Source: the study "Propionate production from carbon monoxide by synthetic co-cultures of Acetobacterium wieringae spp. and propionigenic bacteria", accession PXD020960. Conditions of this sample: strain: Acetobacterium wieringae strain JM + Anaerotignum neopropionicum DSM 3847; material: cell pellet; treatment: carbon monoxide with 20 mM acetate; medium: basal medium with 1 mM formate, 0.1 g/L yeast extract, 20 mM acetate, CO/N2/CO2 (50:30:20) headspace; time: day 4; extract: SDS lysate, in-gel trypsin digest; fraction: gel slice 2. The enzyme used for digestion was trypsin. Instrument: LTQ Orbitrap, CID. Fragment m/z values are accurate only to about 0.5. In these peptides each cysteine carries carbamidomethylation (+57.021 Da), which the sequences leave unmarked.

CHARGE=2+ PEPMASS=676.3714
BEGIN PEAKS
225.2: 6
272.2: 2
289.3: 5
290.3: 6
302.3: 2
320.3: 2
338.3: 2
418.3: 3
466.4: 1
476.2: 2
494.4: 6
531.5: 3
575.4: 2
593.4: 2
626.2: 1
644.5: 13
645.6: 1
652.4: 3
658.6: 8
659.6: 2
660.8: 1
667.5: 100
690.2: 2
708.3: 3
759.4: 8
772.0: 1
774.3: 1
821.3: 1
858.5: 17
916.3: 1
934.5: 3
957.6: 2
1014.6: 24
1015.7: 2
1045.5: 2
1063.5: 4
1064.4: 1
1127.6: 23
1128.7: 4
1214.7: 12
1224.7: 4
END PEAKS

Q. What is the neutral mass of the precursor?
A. Result 1350.728 Da; calc: (m/z − 1.00728) × 2.

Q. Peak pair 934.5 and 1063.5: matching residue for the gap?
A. The observed gap, 129.0, agrees with the residue mass of glutamate (E), 129.0.

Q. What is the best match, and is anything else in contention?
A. {"HSIGVVDLIENR": "99%"}

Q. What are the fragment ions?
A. y2 at 289.3; y3 at 418.3; y4 at 531.5; y5 at 644.5; y6 at 759.4; y7 at 858.5; y8 at 957.6; y9 at 1014.6; y10 at 1127.6; y11 at 1214.7; b2 at 225.2; b3 at 338.3; b5 at 494.4; b6 at 593.4; b7 at 708.3; b9 at 934.5; b10 at 1063.5; y2-NH3 at 272.2; b5-H2O at 476.2; b6-H2O at 575.4; b10-H2O at 1045.5; parent-H2O 2+ at 667.5; y5 isotope at 645.6; y9 isotope at 1015.7; b10 isotope at 1064.4; y10 isotope at 1128.7

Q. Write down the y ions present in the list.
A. y2, y3, y4, y5, y6, y7, y8, y9, y10 and y11.

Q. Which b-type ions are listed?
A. b2, b3, b5, b6, b7, b9 and b10.

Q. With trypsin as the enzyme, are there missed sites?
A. No.

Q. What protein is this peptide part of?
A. Argininosuccinate synthase (argG, A0A1F2PKQ5, Acetobacterium wieringae), residues 252 to 263.